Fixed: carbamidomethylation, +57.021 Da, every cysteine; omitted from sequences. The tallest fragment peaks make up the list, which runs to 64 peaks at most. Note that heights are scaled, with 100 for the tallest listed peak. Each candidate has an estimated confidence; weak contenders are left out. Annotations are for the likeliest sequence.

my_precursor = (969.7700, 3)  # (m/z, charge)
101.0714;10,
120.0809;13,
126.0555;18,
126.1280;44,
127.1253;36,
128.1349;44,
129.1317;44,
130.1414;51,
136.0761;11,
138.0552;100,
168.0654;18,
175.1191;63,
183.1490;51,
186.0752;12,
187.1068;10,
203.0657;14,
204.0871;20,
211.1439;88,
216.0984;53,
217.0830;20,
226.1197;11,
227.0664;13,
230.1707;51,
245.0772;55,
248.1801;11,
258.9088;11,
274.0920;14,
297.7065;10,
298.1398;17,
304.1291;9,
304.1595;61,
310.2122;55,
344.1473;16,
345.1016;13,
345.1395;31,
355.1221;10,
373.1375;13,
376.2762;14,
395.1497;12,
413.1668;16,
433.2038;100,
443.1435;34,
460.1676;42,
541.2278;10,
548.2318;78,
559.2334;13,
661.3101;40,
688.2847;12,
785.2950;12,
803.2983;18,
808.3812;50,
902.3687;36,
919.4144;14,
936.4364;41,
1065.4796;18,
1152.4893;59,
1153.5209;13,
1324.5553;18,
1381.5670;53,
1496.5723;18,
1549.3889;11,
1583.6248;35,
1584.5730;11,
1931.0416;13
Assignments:
y1 175.1191
y2 304.1595
y3 433.2038
y4 548.2318
y5 661.3101
y6 808.3812
y7 936.4364
y8 1065.4796
y11 1324.5553
y12 1381.5670
y14 1583.6248
b2 245.0772
b3 344.1473
b5 559.2334
b6 688.2847
b7 803.2983
b8 902.3687
y7-NH3 919.4144
b2-H2O 227.0664
b4-H2O 413.1668
b5-H2O 541.2278
b7-H2O 785.2950
a2 217.0830
PL-CO internal 183.1490
VS internal 187.1068
SD internal 203.0657
PL internal 211.1439
SQ internal 216.0984
VPL internal 310.2122
DGGD internal 345.1016
SQE internal 345.1395
SQED internal 460.1676
imm(Q) 101.0714
imm(F) 120.0809
Leading candidate: EDVSQEDVPLVISDGGDSEQFIDEER (moderate, 65%); EDVSQEDVPLVISDGGDSEQFLDEER (very low, 30%)

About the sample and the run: Sample origin: Homo sapiens. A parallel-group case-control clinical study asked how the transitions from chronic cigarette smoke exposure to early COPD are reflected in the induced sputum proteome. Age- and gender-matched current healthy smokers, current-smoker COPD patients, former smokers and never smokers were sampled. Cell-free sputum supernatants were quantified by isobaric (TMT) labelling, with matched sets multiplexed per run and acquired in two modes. Conditions of this sample: material: induced sputum supernatant. Precursor fragmentation: HCD.